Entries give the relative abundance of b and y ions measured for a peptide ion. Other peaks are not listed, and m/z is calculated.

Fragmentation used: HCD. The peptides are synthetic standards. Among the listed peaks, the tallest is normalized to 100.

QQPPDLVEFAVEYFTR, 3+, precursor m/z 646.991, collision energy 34
```text
715.341 : 100 "y5"
814.409 : 98 "y6"
586.298 : 77 "y4"
679.341 : 67 "b6"
885.446 : 64 "y7"
1032.515 : 53 "y8"
907.452 : 52 "b8"
423.235 : 35 "y3"
778.409 : 33 "b7"
1161.557 : 32 "y9"
175.119 : 22 "y1"
566.257 : 14 "b5"
276.167 : 13 "y2"
257.124 : 8 "b2"
841.925 : 5 "y14²⁺"
1260.626 : 4 "y10"
1125.557 : 4 "b10"
354.177 : 3 "b3"
1054.520 : 2 "b9"
```

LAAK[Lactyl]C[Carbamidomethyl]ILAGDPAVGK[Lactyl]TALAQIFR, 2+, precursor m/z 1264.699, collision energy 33
```text
1443.832 : 100 "y13"
1176.674 : 57 "y10"
1615.880 : 51 "y15"
175.119 : 34 "y1"
1686.917 : 28 "y16"
1800.001 : 23 "y17"
634.367 : 15 "y5"
185.128 : 13 "b2"
```

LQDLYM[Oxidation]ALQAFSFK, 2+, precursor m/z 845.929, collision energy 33
```text
357.177 : 100 "b3"
242.150 : 49 "b2"
911.499 : 40 "y8"
381.213 : 32 "y3"
147.113 : 29 "y1"
1221.597 : 26 "y10"
599.319 : 24 "y5"
528.282 : 24 "y4"
727.377 : 21 "y6"
840.461 : 21 "y7"
1449.708 : 21 "y12"
1058.534 : 21 "y9"
294.181 : 18 "y2"
470.261 : 11 "b4"
```

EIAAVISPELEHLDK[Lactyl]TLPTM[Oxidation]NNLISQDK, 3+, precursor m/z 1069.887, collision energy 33
```text
477.230 : 100 "y4"
243.134 : 54 "b2"
385.208 : 54 "b4"
147.113 : 50 "y1"
314.171 : 47 "b3"
1276.620 : 43 "y11"
262.140 : 27 "y2"
484.277 : 21 "b5"
590.314 : 18 "y5"
1389.704 : 16 "y12"
817.441 : 15 "y7"
```

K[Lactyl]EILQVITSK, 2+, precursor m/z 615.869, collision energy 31
```text
330.166 : 100 "b2"
901.572 : 79 "y8"
443.250 : 63 "b3"
788.488 : 59 "y7"
335.193 : 57 "y3"
147.113 : 50 "y1"
547.345 : 45 "y5"
448.277 : 34 "y4"
1030.614 : 29 "y9"
675.404 : 25 "y6"
234.145 : 24 "y2"
556.334 : 14 "b4"
684.393 : 12 "b5"
783.461 : 9 "b6"
342.700 : 3 "b5²⁺"
338.205 : 3 "y6²⁺"
499.300 : 2 "b8²⁺"
896.545 : 1 "b7"
394.747 : 1 "y7²⁺"
```

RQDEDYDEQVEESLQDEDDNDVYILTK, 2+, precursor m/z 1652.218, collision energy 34
```text
922.354 : 100 "b7"
361.245 : 72 "y3"
474.329 : 57 "y4"
644.263 : 52 "b5"
400.194 : 43 "b3"
1179.455 : 41 "b9"
1051.396 : 40 "b8"
248.160 : 36 "y2"
736.460 : 35 "y6"
1407.566 : 29 "b11"
1567.712 : 27 "y13"
529.237 : 23 "b4"
```

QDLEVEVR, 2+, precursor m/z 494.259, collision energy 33
```text
502.298 : 100 "y4"
631.341 : 90 "y5"
274.187 : 81 "y2"
744.425 : 69 "y6"
403.230 : 54 "y3"
175.119 : 43 "y1"
859.452 : 32 "y7"
244.093 : 20 "b2"
357.177 : 12 "b3"
486.219 : 2 "b4"
251.653 : 1 "y4²⁺"
```

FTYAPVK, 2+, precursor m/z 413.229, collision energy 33
```text
147.113 : 100 "y1"
246.181 : 61 "y2"
249.123 : 37 "b2"
483.224 : 13 "b4"
580.277 : 7 "b5"
412.187 : 4 "b3"
```

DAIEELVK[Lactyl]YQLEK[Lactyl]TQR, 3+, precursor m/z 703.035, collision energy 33
```text
846.468 : 100 "y6"
733.384 : 85 "y5"
1137.590 : 76 "y8"
974.527 : 65 "y7"
175.119 : 52 "y1"
604.341 : 50 "y4"
1337.706 : 37 "y9"
404.225 : 33 "y3"
558.241 : 32 "b5"
187.071 : 28 "b2"
303.178 : 20 "y2"
300.155 : 19 "b3"
671.325 : 16 "b6"
770.393 : 12 "b7"
970.509 : 11 "b8"
429.198 : 10 "b4"
669.357 : 7 "y9²⁺"
302.674 : 6 "y4²⁺"
```

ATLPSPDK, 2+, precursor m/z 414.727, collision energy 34
```text
359.193 : 100 "y3"
543.277 : 65 "y5"
446.225 : 32 "y4"
272.142 : 17 "y5²⁺"
173.092 : 17 "b2"
656.361 : 16 "y6"
147.113 : 16 "y1"
262.140 : 14 "y2"
757.409 : 2 "y7"
328.684 : 1 "y6²⁺"
```

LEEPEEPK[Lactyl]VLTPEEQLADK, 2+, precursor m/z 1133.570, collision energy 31
```text
929.457 : 100 "y8"
1539.826 : 76 "y13"
947.986 : 67 "y16²⁺"
770.417 : 58 "y13²⁺"
1143.589 : 55 "y10"
727.314 : 44 "b6"
1030.505 : 40 "y9"
243.134 : 29 "b2"
598.272 : 24 "b5"
1242.658 : 24 "y11"
333.177 : 20 "y3"
469.229 : 20 "b4"
372.177 : 17 "b3"
262.140 : 12 "y2"
147.113 : 11 "y1"
1236.636 : 11 "b10"
1442.774 : 11 "y12"
446.261 : 11 "y4"
1337.683 : 8 "b11"
1024.483 : 8 "b8"
824.367 : 7 "b7"
1123.552 : 7 "b9"
1012.507 : 5 "y17²⁺"
574.320 : 4 "y5"
1668.869 : 4 "y14"
1894.964 : 4 "y16"
703.362 : 3 "y6"
782.393 : 1 "b13²⁺"
572.298 : 1 "y10²⁺"
834.938 : 1 "y14²⁺"
1797.912 : 1 "y15"
```

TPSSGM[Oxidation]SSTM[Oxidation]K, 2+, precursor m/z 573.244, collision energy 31
```text
522.720 : 100 "y10²⁺"
199.108 : 63 "b2"
947.381 : 44 "y9"
860.349 : 20 "y8"
482.228 : 19 "y4"
147.113 : 15 "y1"
773.317 : 15 "y7"
286.140 : 12 "b3"
569.260 : 11 "y5"
395.196 : 9 "y3"
474.194 : 8 "y9²⁺"
294.148 : 8 "y2"
716.295 : 5 "y6"
430.678 : 5 "y8²⁺"
373.172 : 4 "b4"
1044.434 : 4 "y10"
664.261 : 2 "b7"
387.162 : 1 "y7²⁺"
852.340 : 1 "b9"
577.229 : 1 "b6"
751.293 : 1 "b8"
430.193 : 1 "b5"
```